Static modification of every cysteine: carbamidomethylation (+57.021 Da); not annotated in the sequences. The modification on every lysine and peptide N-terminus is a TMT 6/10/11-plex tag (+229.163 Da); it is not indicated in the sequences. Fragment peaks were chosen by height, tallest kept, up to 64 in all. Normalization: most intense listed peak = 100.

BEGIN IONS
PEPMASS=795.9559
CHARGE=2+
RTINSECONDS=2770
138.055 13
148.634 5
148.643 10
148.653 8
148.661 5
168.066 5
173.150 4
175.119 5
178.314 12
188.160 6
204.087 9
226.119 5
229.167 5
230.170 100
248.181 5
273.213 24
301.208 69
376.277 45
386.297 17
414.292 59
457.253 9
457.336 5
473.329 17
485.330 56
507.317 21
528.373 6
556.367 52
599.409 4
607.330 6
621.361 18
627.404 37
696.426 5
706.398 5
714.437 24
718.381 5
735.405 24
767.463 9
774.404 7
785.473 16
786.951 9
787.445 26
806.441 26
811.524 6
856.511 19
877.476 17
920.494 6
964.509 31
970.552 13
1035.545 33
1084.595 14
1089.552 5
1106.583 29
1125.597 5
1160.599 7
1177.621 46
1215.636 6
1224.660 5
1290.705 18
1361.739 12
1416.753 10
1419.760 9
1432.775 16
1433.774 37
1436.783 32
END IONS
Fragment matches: 376.277 (y1 +K), 507.317 (y2 +M), 621.361 (y3 +N), 735.405 (y4 +N), 806.441 (y5 +A), 877.476 (y6 +A), 964.509 (y7 +S), 1035.545 (y8 +A), 1106.583 (y9 +A), 1177.621 (y10 +A), 1290.705 (y11 +I), 301.208 (b1 +A), 414.292 (b2 +I), 485.330 (b3 +A), 556.367 (b4 +A), 627.404 (b5 +A), 714.437 (b6 +S), 785.473 (b7 +A), 856.511 (b8 +A), 970.552 (b9 +N), 1084.595 (b10 +N), 1215.636 (b11 +M), 718.381 (y4-NH3), 1089.552 (y9-NH3), 1160.599 (y10-NH3), 696.426 (b6-H2O), 767.463 (b7-H2O), 273.213 (a1), 386.297 (a2), 457.336 (a3), 528.373 (a4), 599.409 (a5), 786.951 (parent-H2O^2), 787.445 (parent-NH3^2), 230.170 (whole tag)
Call: AIAAASAANNMK (0.99)
Molecular formula: C62[13C]8H121N17[15N]2O20S
Calculated mass: 1589.8965 Da
Error: +0.5 ppm
Cleavages seen: 11 of 11
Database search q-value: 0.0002

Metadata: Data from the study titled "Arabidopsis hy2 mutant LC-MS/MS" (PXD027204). The sample derives from Arabidopsis thaliana. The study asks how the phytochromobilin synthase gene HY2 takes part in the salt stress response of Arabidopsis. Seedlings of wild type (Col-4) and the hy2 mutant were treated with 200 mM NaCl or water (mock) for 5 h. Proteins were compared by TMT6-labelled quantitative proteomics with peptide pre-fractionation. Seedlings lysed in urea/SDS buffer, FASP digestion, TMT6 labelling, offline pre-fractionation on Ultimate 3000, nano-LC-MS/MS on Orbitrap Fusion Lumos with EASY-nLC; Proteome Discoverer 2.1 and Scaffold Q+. Experimental condition: strain: Col-4; material: seedlings; genotype: wild type; medium: half-strength Murashige and Skoog, 1% sucrose, agar; fraction: 5. Protein cleavage by trypsin. Instrument and fragmentation method: Orbitrap Fusion Lumos, HCD.